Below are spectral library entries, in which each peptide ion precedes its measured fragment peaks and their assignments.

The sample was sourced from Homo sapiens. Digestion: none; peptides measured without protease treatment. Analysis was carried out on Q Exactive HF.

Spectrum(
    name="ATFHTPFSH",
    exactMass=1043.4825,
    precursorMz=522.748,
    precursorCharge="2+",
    MZ=[73.047, 74.061, 84.045, 84.081, 86.097, 91.058, 101.071, 102.055, 110.071, 120.081, 129.102, 136.075, 145.097, 147.112, 149.045, 156.077, 157.097, 167.055, 168.055, 169.052, 173.092, 183.148, 185.165, 225.098, 239.114, 243.109, 285.134, 299.061, 300.062, 301.059, 345.976, 346.973, 354.165, 361.026, 362.026, 363.171, 418.034, 487.228, 558.272, 588.279],
    relInt=[9, 15, 21, 35, 100, 26, 9, 9, 91, 64, 46, 17, 10, 15, 11, 75, 19, 44, 18, 22, 10, 10, 20, 13, 11, 26, 16, 40, 57, 70, 10, 20, 17, 9, 12, 11, 12, 27, 11, 11],
    annotation=["", "Imm-T", "", "", "", "", "", "", "Imm-H", "Imm-F", "", "", "a2", "", "", "y1", "", "", "", "", "b2", "", "", "y2-H2O", "", "y2", "", "", "", "", "", "", "y6-H2O 2+", "", "", "y6 2+", "", "y4", "b5", "y5"]
)
Assignment confidence: confident, 99%